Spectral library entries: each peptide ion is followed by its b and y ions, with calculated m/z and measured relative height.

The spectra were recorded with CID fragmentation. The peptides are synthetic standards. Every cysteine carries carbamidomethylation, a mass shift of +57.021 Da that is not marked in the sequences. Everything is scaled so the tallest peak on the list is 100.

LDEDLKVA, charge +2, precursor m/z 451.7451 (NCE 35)
189.123	10	y2
215.655	9	y4++
229.118	43	b2
317.218	26	y3
337.690	2	y6++
358.161	11	b3
395.203	9	y7++
407.221	100	b7++
430.302	81	y4
473.188	14	b4
545.329	15	y5
586.272	18	b5
674.372	70	y6
714.367	14	b6
789.399	14	y7
813.435	25	b7

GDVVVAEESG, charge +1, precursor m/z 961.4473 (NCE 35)
371.193	2	b4
470.261	7	b5
492.194	2	y5
541.298	8	b6
591.262	7	y6
670.341	23	b7
690.330	2	y7
799.383	72	b8
886.415	100	b9

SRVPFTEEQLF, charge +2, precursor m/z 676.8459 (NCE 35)
244.140	3	b2
279.170	5	y2
343.209	6	b3
473.735	2	b8++
536.271	5	y4
537.764	11	b9++
587.330	8	b5
594.306	100	b10++
665.314	1	y5
688.378	3	b6
766.362	4	y6
817.420	7	b7
946.463	4	b8
1010.483	8	y8
1074.521	14	b9
1109.551	2	y9
1187.605	2	b10

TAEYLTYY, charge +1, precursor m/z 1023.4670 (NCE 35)
465.198	6	b4
559.276	6	y4
578.282	26	b5
679.330	36	b6
722.340	9	y5
842.393	100	b7
851.382	4	y6